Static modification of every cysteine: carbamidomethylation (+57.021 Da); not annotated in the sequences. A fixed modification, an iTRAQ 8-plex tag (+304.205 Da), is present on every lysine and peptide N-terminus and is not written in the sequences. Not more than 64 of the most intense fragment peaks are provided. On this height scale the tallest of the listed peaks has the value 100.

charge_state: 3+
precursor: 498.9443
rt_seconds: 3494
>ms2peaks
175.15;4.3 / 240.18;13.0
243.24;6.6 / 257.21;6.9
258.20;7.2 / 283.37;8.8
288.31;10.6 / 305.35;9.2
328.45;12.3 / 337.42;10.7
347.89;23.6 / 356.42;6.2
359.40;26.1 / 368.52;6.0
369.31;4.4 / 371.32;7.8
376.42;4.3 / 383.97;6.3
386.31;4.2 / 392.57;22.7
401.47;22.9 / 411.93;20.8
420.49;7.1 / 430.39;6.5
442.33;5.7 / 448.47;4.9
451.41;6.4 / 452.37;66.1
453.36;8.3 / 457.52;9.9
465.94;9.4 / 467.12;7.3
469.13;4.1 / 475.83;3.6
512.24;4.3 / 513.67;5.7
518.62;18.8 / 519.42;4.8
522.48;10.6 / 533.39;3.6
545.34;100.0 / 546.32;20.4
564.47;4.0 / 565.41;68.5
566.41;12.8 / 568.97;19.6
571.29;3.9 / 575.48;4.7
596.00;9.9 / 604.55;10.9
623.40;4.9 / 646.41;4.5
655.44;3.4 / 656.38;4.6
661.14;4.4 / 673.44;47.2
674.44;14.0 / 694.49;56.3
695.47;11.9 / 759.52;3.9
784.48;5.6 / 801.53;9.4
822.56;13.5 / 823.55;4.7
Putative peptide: FLEQQN[+0.9840]AALR, probability 99%
Mods: deamidation on N6
Molecular formula: C59[13C]7H107N18[15N]O20
Monoisotopic mass: 1493.8145 Da
Error: -2.3 ppm
Backbone bonds with an ion: 9 of 9
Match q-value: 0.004
Neutral mass: 1493.811 Da
Order not fixed by the main ion series: none
Assigned peaks: y1 (175.15) | y2 (288.31) | y3 (359.40) | y4 (430.39) | y5 (545.34) | y6 (673.44) | y6²⁺ (337.42) | y7 (801.53) | y7²⁺ (401.47) | y8²⁺ (465.94) | y9²⁺ (522.48) | b1 (452.37) | b2 (565.41) | b2²⁺ (283.37) | b3 (694.49) | b3²⁺ (347.89) | b4 (822.56) | b4²⁺ (411.93) | b5²⁺ (475.83) | b6²⁺ (533.39) | b7²⁺ (568.97) | b8²⁺ (604.55) | y7-NH3 (784.48) | b1+i (453.36) | y5+i (546.32) | b2+i (566.41) | y6+i (674.44) | b3+i (695.47) | b4+i (823.55)

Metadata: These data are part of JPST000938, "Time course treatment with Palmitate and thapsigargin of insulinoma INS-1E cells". The origin of the sample is Rattus rattus. Experimental condition: material: INS-1E insulinoma cells; strain: INS-1E. Proteins were proteolysed with trypsin. Instrument: LTQ Orbitrap Velos, CID. The fragment scans are low resolution (about ±0.5 m/z).